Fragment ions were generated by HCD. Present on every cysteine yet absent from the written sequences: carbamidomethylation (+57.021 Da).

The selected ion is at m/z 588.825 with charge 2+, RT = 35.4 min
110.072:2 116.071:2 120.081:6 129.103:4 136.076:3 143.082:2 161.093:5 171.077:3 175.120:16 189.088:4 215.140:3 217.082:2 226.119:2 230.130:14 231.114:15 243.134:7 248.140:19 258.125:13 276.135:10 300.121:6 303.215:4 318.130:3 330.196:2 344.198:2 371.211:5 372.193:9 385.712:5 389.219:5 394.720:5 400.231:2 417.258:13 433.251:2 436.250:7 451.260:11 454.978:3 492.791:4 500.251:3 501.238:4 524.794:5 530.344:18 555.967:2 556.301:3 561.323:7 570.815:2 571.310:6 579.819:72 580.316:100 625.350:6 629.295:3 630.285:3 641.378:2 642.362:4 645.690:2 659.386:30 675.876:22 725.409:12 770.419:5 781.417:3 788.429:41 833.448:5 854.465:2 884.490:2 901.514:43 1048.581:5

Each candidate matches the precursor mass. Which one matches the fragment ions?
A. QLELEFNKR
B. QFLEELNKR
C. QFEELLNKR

Candidate B. Ion matches (b and y): 5 for A, 14 for B and 9 for C.

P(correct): 99%
Ions assigned: imm F (120.081) | y1 (175.120) | internal LE-CO (215.140) | internal LE (243.134) | a2 (248.140) | b2-H2O (258.125) | b2 (276.135) | y2 (303.215) | y5 2+ (330.196) | b3-H2O (371.211) | b3-NH3 (372.193) | y6-H2O 2+ (385.712) | b3 (389.219) | y6 2+ (394.720) | y3-NH3 (400.231) | y3 (417.258) | y7 2+ (451.260) | b4-H2O (500.251) | b4-NH3 (501.238) | y8 2+ (524.794) | y4 (530.344) | precursor-H2O 2+ (579.819) | precursor-NH3 2+ (580.316) | b5-H2O (629.295) | b5-NH3 (630.285) | y5-H2O (641.378) | y5-NH3 (642.362) | y5 (659.386) | y6-H2O (770.419) | y6 (788.429) | y7-NH3 (884.490) | y7 (901.514) | y8 (1048.581)